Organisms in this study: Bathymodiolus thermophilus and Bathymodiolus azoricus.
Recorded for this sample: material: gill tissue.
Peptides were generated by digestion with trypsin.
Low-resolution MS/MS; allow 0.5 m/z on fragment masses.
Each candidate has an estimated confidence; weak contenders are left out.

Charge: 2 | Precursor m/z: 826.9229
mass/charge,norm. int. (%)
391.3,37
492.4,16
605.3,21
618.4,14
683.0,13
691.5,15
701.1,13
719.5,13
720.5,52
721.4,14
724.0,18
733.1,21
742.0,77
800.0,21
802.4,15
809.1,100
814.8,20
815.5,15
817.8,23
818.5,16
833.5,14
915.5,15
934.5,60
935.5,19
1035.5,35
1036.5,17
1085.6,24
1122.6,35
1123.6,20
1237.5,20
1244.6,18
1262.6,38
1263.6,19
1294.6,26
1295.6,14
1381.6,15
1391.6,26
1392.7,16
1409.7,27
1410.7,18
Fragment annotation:
y3: 391.3
y4: 492.4
y5: 605.3
y6: 720.5
y7: 833.5
y8: 934.5
y9: 1035.5
y10: 1122.6
y11: 1237.5
y12: 1294.6
y13: 1381.6
y13^2+: 691.5
y14^2+: 742.0
b7: 618.4
b13: 1262.6
b14: 1409.7
y7-18: 815.5
b9-18: 802.4
b10-18: 915.5
b13-18: 1244.6
b14-18: 1391.6
parent-18^2+: 817.8
y6 13C: 721.4
y8 13C: 935.5
y9 13C: 1036.5
y10 13C: 1123.6
b13 13C: 1263.6
y12 13C: 1295.6
b14-18 13C: 1392.7
b14 13C: 1410.7
Possible sequences:
  GITSGDSTTLDLTFPK [very high]
Formula: C72H117N17O27
Mass error: +0.5 ppm
Bond coverage: 13 of 15
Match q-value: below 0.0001
Precursor neutral mass: 1651.831 Da
Order not shown by the fragments: G1-I2, P15-K16